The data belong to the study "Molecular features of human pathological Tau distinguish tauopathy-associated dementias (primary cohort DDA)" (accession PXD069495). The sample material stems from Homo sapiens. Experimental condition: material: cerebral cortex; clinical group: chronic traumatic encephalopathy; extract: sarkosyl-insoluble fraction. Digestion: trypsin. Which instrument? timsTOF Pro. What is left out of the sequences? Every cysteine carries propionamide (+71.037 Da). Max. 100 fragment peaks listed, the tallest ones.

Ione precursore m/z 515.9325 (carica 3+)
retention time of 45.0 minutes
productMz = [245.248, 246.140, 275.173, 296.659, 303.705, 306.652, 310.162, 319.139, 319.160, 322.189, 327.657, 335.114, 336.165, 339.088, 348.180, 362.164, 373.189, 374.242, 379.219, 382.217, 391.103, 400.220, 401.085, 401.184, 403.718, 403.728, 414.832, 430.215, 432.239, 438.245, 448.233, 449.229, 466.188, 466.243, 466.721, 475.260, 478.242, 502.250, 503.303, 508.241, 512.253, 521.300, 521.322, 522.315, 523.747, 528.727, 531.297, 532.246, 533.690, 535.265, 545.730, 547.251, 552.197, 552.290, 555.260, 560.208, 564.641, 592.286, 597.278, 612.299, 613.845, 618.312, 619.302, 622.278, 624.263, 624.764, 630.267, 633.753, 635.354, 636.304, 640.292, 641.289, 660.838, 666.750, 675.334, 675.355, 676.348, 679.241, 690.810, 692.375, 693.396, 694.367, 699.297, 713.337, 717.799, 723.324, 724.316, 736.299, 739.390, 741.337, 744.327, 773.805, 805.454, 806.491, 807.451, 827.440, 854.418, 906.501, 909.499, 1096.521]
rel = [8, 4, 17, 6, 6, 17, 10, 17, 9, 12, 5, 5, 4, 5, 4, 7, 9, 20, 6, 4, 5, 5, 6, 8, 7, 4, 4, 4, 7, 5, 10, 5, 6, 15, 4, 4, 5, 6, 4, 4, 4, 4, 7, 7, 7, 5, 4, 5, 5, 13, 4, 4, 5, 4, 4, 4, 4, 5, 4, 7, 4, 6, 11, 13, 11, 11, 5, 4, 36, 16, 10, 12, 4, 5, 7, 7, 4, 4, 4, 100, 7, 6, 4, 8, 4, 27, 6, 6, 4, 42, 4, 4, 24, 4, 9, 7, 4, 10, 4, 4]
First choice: AHLGSCTLGNFVAGK (99%)
Monoisotopic mass: 1544.7769 Da
Error: -0.8 ppm
Matched intensity: 47%
Backbone bonds with an ion: 9 of 14
Organism: Homo sapiens
Observed mass: 1544.776 Da
Interpreted peaks:
275.173,y_3
319.139,GNF internal
322.189,b_3
362.164,b_7-H2O++
374.242,y_4
438.245,a_5
448.233,b_5-H2O
466.243,b_5
521.300,y_5
622.278,b_6-H2O
635.354,y_6
636.304,b_12++
640.292,b_6
660.838,y_13-NH3++
675.355,y_7-NH3
692.375,y_7
723.324,b_7-H2O
741.337,b_7
805.454,y_8
854.418,b_8
906.501,y_9